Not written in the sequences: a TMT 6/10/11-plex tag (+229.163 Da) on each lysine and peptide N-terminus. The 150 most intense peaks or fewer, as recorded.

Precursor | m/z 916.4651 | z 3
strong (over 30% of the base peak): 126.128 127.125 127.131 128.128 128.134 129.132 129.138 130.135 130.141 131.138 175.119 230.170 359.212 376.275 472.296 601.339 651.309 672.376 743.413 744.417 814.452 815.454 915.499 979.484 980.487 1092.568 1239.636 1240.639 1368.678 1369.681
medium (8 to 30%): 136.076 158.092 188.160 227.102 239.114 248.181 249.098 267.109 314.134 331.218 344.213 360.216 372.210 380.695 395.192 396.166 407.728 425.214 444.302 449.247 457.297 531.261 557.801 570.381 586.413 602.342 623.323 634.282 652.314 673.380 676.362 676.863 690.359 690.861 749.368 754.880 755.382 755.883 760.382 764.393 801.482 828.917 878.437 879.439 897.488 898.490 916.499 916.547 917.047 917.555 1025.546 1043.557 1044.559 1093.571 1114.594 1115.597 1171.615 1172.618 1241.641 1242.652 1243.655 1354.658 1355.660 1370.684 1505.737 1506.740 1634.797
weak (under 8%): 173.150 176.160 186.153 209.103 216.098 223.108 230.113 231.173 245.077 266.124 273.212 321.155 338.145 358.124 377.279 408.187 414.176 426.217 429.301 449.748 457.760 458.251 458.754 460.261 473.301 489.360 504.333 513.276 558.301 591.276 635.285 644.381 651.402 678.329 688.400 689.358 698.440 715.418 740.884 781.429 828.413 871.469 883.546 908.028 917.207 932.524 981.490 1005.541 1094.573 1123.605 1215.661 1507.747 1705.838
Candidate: EIEAAATQAGAHEFITNLPESYR
Reliability: firm
Competing matches: none found
Precursor error: -1.1 ppm
Bond coverage: 19 of 22
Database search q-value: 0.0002
Explained peaks:
126.128  tag reporter
127.125  tag reporter
127.131  tag reporter
128.128  tag reporter
128.134  tag reporter
129.132  tag reporter
129.138  tag reporter
130.135  tag reporter
130.141  tag reporter
131.138  tag reporter
136.076  Imm-Y
158.092  y1-NH3
175.119  y1
209.103  AH internal
216.098  TN internal
227.102  PE internal
230.113  TQ internal
230.170  intact tag
231.173  intact tag M+1
239.114  HE-CO internal
249.098  HE-H2O internal
266.124  GAH internal
267.109  HE internal
314.134  PES internal
321.155  y2-NH3
331.218  a1
338.145  AHE internal
359.212  b1
360.216  b1 M+1
396.166  HEF-H2O internal
408.187  y3-NH3
414.176  HEF internal
425.214  y3
426.217  y3 M+1
444.302  a2
472.296  b2
473.301  b2 M+1
601.339  b3
602.342  b3 M+1
634.282  y5-NH3
635.285  y5-NH3 M+1
644.381  a4
651.309  y5
652.314  y5 M+1
672.376  b4
673.380  b4 M+1
690.359  b12(2+)
690.861  b12(2+) M+1
715.418  a5
743.413  b5
744.417  b5 M+1
754.880  b13(2+)
755.382  b13(2+) M+1
755.883  b13(2+) M+2
764.393  y6
814.452  b6
815.454  b6 M+1
828.413  b14(2+)
828.917  b14(2+) M+1
878.437  y7
879.439  y7 M+1
897.488  b7-H2O
898.490  b7-H2O M+1
979.484  y8
980.487  y8 M+1
981.490  y8 M+2
1025.546  b8-H2O
1043.557  b8
1044.559  b8 M+1
1092.568  y9
1093.571  y9 M+1
1094.573  y9 M+2
1114.594  b9
1115.597  b9 M+1
1171.615  b10
1172.618  b10 M+1
1239.636  y10
1240.639  y10 M+1
1241.641  y10 M+2
1242.652  b11
1243.655  b11 M+1
1368.678  y11
1369.681  y11 M+1
1370.684  y11 M+2
1505.737  y12
1506.740  y12 M+1
1507.747  y12 M+2

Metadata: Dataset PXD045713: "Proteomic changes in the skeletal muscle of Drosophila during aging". Sample origin: Drosophila melanogaster. Recorded for this sample: run type: fraction series; strain: w1118; material: thorax (skeletal muscle), male; mixed conditions: age 1 week and 8 weeks; fraction: 11. Digest: trypsin. Spectra from Orbitrap Fusion, fragmentation method HCD.